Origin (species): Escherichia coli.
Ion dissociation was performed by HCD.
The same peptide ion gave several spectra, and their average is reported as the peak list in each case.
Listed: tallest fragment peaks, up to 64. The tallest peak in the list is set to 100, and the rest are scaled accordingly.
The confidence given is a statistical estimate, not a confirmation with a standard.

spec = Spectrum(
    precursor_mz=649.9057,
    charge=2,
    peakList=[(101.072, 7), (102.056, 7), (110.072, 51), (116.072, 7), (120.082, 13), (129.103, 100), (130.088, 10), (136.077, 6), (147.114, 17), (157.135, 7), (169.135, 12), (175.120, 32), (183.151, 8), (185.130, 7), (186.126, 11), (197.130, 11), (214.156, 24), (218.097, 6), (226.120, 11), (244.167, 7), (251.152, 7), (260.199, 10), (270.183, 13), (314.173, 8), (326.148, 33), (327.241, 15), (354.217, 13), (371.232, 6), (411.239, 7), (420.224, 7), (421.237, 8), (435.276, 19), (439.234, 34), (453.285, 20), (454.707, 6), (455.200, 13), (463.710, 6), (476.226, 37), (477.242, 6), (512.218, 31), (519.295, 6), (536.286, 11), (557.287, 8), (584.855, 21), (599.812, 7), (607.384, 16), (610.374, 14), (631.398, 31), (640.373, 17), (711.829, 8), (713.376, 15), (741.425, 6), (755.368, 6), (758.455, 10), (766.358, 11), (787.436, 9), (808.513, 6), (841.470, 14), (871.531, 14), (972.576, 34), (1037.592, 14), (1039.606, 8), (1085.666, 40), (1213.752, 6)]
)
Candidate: [Methyl]-AKLTLQEQLLK (high, 99%)
Modified residues: methylation on the N-terminus
Elemental formula: C59H107N15O17
Monoisotopic mass: 1297.7969 Da
Explained intensity: 32%
Bonds covered: 6 of 10
From protein: Uncharacterized protein YaiL (yaiL, P51024)
Organism: Escherichia coli
Order not shown by the fragments: L5-L9
Peak labels:
147.114	y1
260.199	y2
871.531	y7
972.576	y8
1085.666	y9
1213.752	y10
607.384	y10^2
214.156	b2
327.241	b3
129.103	y1-18
130.088	y1-17
741.425	y6-17
197.130	b2-17
101.072	immonium Q
102.056	immonium E